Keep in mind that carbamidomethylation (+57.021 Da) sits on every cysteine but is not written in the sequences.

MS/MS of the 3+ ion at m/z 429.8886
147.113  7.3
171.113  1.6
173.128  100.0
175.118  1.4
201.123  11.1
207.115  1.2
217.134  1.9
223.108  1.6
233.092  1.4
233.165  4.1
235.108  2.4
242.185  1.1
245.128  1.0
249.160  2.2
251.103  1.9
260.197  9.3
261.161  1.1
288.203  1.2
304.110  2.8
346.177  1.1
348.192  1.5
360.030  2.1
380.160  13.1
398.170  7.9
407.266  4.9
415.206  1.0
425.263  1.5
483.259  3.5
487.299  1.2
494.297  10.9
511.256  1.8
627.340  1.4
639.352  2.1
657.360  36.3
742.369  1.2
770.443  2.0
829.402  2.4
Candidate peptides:
* TPFLSDMAHIR (0.90)
PTMs: none | Chemical formula: C57H90N16O16S | Monoisotopic mass: 1286.6441 Da | Protein match: 5'-nucleotidase domain containing 2 (NT5DC2, A0AAA9TTU7) | Protein positions: 523-533 | Order taken from the database: T1-F3, M7-A8
Peak annotations: 829.402 -> y7, 171.113 -> a2, 425.263 -> y3, 175.118 -> y1, 627.340 -> y5, 742.369 -> y6, 288.203 -> y2, 346.177 -> b3, 415.206 -> y7^2
Another precursor seems to contribute: SLYSFIK [z=2] - 147.113 -> y1, 201.123 -> b2, 260.197 -> y2, 407.266 -> y3, 494.297 -> y4, 657.360 -> y5, 770.443 -> y6

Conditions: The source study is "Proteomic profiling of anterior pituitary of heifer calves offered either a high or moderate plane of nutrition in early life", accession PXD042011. Organism of origin: Bos taurus. Recorded for this sample: material: anterior pituitary; time: 21 weeks of age. Protein digestion was performed with trypsin. Data were collected with HCD fragmentation on Q Exactive HF.